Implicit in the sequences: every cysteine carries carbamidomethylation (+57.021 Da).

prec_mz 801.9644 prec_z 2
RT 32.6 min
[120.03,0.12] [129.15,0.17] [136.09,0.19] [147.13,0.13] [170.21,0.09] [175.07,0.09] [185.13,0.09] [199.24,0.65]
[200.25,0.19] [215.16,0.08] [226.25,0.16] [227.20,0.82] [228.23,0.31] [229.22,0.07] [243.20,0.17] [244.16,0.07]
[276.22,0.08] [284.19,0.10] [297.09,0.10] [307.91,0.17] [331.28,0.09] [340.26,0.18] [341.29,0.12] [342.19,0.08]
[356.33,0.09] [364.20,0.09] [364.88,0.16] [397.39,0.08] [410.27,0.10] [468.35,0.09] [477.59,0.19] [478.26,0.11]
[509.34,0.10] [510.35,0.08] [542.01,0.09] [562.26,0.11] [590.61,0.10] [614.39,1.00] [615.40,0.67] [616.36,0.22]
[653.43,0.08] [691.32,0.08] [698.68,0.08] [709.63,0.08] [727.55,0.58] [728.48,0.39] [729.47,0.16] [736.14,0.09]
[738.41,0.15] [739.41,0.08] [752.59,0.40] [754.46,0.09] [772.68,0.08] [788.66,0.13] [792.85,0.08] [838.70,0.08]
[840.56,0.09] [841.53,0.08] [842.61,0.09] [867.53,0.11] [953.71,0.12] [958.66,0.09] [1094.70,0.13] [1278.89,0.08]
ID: VPQALNILTYTNKK - 0.90
PTMs: none; Molecular formula: C73H123N19O21; Monoisotopic mass: 1601.9141 Da; Neutral mass: 1601.914 Da
Peak annotations: 129.15 -> y1-H2O+, 136.09 -> Imm-Y, 147.13 -> y1+, 297.09 -> a3+, 509.34 -> b5+, 653.43 -> y5+, 752.59 -> y13++, 754.46 -> y6+, 792.85 -> parent-H2O++, 867.53 -> y7+, 1094.70 -> y9+, 1278.89 -> y11+

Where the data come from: Organism(s): Buchnera aphidicola str. APS (Acyrthosiphon pisum). Buchnera cells isolated from pea aphids, lysed (lysozyme, EDTA, Triton, DNase), pH 10, 5000g spins, 30,000g pellet in TET buffer; SDS-PAGE bands excised; C18 nanoLC-MS/MS on Orbitrap Fusion, HCD; SEQUEST/Proteome Discoverer. The sample: strain: APS (symbiont of Acyrthosiphon pisum); material: Buchnera cells isolated from pea aphids; host: Acyrthosiphon pisum line LSR1, 4th instar. The proteins were cleaved with trypsin. What were the spectra measured on? Orbitrap Fusion. The fragment scans are low resolution (about ±0.5 m/z).